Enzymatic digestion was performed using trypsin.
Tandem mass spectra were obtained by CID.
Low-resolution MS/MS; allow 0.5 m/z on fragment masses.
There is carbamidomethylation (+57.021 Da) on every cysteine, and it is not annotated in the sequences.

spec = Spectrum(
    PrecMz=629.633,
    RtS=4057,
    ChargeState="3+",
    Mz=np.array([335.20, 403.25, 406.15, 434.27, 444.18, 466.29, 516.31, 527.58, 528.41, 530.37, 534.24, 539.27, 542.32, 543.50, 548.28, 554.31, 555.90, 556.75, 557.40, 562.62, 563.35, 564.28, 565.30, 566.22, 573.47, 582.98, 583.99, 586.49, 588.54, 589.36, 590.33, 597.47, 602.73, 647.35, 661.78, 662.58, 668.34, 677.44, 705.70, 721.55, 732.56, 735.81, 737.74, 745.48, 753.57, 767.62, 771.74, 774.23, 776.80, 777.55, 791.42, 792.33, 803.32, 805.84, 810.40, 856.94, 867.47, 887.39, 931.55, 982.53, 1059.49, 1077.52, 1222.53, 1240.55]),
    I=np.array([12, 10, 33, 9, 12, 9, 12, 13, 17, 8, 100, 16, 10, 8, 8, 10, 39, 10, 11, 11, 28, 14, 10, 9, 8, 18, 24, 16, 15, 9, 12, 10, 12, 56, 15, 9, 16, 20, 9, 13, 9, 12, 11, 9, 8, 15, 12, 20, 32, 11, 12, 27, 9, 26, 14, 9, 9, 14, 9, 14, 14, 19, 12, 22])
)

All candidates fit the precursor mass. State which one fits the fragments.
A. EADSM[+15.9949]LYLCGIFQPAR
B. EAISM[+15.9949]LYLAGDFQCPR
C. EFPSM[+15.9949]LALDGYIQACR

C. Series b and y, matched ions: 1 for A, 2 for B and 15 for C.

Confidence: 99%
Assigned peaks: 335.20 -> y2, 406.15 -> y3, 534.24 -> y4, 647.35 -> y5, 810.40 -> y6, 867.47 -> y7, 434.27 -> y7++, 982.53 -> y8, 548.28 -> y9++, 583.99 -> y10++, 805.84 -> y14++, 792.33 -> b7, 1077.52 -> b10, 1240.55 -> b11, 677.44 -> b12++, 776.80 -> b14++, 856.94 -> b15++, 887.39 -> b8-H2O, 1059.49 -> b10-H2O, 530.37 -> b10-H2O++, 1222.53 -> b11-H2O, 668.34 -> b12-H2O++, 539.27 -> b10++ or y9-H2O++